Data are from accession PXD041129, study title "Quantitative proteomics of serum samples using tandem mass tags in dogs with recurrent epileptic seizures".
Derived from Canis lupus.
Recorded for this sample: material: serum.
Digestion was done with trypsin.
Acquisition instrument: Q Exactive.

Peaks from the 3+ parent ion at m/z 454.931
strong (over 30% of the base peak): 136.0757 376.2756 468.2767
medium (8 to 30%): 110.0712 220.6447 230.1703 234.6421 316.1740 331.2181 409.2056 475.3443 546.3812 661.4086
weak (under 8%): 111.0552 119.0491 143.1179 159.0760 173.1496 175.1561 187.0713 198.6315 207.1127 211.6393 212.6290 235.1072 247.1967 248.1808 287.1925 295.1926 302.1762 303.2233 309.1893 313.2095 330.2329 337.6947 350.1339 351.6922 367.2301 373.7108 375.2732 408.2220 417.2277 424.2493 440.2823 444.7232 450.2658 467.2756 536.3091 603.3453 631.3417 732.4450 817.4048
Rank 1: (tmt)-THYADAVK(tmt)
Match confidence: low
Next best: (tmt)-TYHADAVK(tmt) - very low
These differ by one swap of neighbours.
Measured neutral mass: 1361.771 Da
Peak annotations (best match): 110.0712 is imm. H; 136.0757 is imm. Y; 159.0760 is int AD-CO; 187.0713 is int AD; 207.1127 is int YA-CO; 230.1703 is cleaved tag; 234.6421 is b2++; 235.1072 is int YA; 303.2233 is a1; 316.1740 is b3++; 331.2181 is b1; 350.1339 is int YAD; 351.6922 is b4++; 376.2756 is y1; 409.2056 is b5++; 440.2823 is a2; 444.7232 is b6++; 450.2658 is b2-H2O; 468.2767 is b2; 475.3443 is y2; 546.3812 is y3; 603.3453 is a3; 631.3417 is b3; 661.4086 is y4; 732.4450 is y5; 817.4048 is b5